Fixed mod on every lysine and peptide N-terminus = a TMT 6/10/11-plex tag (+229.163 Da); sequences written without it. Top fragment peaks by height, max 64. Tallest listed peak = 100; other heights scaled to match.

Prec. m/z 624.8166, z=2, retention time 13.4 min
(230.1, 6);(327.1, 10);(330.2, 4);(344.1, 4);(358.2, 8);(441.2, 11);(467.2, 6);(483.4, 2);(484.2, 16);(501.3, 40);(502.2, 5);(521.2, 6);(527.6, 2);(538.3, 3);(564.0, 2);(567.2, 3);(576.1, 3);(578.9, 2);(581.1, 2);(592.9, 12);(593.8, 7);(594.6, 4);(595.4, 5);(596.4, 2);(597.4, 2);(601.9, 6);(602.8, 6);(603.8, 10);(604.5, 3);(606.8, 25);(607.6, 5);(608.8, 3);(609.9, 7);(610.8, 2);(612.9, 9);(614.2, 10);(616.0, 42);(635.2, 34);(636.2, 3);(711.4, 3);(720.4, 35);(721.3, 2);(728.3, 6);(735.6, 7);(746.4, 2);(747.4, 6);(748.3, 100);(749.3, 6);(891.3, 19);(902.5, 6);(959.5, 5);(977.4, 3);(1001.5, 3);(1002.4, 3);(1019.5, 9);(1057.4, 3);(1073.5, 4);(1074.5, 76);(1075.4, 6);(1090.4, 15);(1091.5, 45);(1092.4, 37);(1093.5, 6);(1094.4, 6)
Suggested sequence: QM[+31.9898]NIPGGDR
Probability: 90%
Close rivals: nothing close
Chemical formula: C47[13C]4H86N15[15N]O18S
Explained intensity: 58%
Protein match: Testin (TES, Q9UGI8)
Residues: 205-213
Precursor neutral mass: 1247.619 Da
Residues whose order the peaks leave open: P5-G6
Annotation: b4 (748.3) | b8 (1074.5) | prec-H2O(2+) (616.0) | y5 (501.3) | a4 (720.4) | b3 (635.2) | y8 (891.3) | y5-NH3 (484.2) | y6 (614.2) | b1 (358.2) | b2 (521.2) | y7 (728.3) | b8 iso1 (1075.4) | b4 iso1 (749.3) | b6 (902.5) | y5 iso1 (502.2) | b7 (959.5) | b8-NH3 (1057.4) | y7-NH3 (711.4) | b3 iso1 (636.2)

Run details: The sample derives from Homo sapiens. The digest was prepared with trypsin. MS2 spectra: CID, acquired on Orbitrap Fusion Lumos. Low-resolution MS/MS; allow 0.5 m/z on fragment masses.